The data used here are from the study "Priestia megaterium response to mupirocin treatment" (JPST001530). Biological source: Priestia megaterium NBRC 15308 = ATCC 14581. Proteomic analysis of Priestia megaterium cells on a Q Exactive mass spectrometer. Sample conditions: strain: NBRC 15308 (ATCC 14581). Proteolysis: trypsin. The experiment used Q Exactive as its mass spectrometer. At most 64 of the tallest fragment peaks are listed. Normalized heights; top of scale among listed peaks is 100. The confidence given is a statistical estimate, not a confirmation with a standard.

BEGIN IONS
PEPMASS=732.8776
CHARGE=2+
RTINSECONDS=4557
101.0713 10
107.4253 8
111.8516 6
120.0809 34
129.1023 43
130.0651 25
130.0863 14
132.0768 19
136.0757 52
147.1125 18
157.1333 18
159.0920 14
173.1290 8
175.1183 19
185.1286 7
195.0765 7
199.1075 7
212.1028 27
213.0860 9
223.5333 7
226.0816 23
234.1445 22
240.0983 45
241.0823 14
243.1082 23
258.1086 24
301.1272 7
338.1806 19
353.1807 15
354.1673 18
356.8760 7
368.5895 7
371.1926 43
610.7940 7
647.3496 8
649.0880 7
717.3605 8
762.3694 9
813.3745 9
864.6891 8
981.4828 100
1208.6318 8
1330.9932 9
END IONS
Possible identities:
  QELLPAFQAEYR | 99%
Calculated monoisotopic mass: 1463.7409 Da
Explained intensity: 51%
Cleavages seen: 6 of 11
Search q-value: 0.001
Source protein: DNA binding, excisionase family domain protein (BG04_5924, A0A0B6B0J0)
Observed mass: 1463.741 Da
Annotation: 101.0713 (a1); 120.0809 (F immonium); 136.0757 (Y immonium); 175.1183 (y1); 240.0983 (b2-H2O); 241.0823 (b2-NH3); 258.1086 (b2); 338.1806 (y2); 353.1807 (b3-H2O); 354.1673 (b3-NH3); 371.1926 (b3); 813.3745 (y6); 981.4828 (y8)